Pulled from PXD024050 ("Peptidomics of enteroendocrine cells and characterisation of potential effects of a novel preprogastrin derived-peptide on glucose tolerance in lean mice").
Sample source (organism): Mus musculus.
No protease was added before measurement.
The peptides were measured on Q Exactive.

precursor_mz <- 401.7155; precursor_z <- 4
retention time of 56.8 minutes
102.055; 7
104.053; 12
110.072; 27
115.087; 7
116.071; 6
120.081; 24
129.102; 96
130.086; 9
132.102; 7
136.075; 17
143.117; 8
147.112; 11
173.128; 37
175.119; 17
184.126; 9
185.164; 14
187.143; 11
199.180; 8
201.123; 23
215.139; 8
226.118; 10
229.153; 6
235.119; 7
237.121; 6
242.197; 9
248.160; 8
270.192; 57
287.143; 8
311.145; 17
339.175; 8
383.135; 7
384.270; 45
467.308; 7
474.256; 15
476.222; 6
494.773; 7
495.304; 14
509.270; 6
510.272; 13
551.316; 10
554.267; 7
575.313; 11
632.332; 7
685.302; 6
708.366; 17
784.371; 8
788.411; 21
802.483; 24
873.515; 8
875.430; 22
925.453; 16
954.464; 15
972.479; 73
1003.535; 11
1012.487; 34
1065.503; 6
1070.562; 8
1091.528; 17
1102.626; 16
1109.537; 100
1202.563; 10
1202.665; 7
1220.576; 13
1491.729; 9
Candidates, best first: {"RLPQPSSGRESPRH": "strong"}
Chemical formula: C66H110N26O21
Precursor mass error: -0.6 ppm
Share of listed intensity explained: 31%
Bond coverage: 5 of 13
Protein's organism: Mus musculus
Precursor neutral mass: 1602.833 Da
Annotation:
- immonium E, 102.055
- immonium H, 110.072
- b3-H2O++, 175.119
- b3++, 184.126
- a2+, 242.197
- b4++, 248.160
- b2+, 270.192
- a4+, 467.308
- b4+, 495.304
- y8+, 925.453
- y9+, 1012.487
- y10-H2O+, 1091.528
- y10+, 1109.537
- y11-NH3+, 1220.576